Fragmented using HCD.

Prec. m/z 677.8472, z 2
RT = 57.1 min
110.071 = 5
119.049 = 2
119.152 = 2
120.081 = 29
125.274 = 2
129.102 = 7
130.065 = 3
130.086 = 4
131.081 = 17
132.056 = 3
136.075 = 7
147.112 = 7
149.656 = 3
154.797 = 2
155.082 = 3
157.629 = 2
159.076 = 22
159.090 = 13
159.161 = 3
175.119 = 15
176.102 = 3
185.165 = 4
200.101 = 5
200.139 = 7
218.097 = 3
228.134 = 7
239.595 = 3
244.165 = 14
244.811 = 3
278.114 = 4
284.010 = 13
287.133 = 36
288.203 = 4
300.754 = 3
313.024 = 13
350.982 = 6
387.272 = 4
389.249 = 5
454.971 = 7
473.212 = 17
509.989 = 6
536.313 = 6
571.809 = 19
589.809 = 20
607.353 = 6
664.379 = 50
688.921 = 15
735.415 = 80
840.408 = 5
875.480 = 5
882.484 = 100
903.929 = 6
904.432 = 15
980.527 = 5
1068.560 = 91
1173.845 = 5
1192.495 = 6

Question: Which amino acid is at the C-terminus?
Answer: Arginine (R).

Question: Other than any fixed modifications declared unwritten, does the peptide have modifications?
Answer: Nope.

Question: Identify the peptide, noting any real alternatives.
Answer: SAQWFAGAFTLR, confident

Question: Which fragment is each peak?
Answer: imm(F) at 120.081 | a2 at 131.081 | b2 at 159.076 | imm(W) at 159.090 | y1 at 175.119 | int. AQ at 200.101 | b3 at 287.133 | y2 at 288.203 | y3 at 389.249 | b4 at 473.212 | y4 at 536.313 | y10-H2O^2 at 589.809 | y5 at 607.353 | y6 at 664.379 | y7 at 735.415 | y8 at 882.484 | y9 at 1068.560

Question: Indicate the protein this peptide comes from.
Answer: Gamma-tubulin complex component 2 (TUBGCP2, Q9BSJ2), residues 672 to 683.

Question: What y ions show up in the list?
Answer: y1, y2, y3, y4, y5, y6, y7, y8 and y9.

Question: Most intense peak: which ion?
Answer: At m/z 882.484 the ion is y8, which denotes the last 8 residues (FAGAFTLR), charge 1+.

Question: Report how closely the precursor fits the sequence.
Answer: The error is -2.3 ppm relative to the theoretical m/z of 677.8488.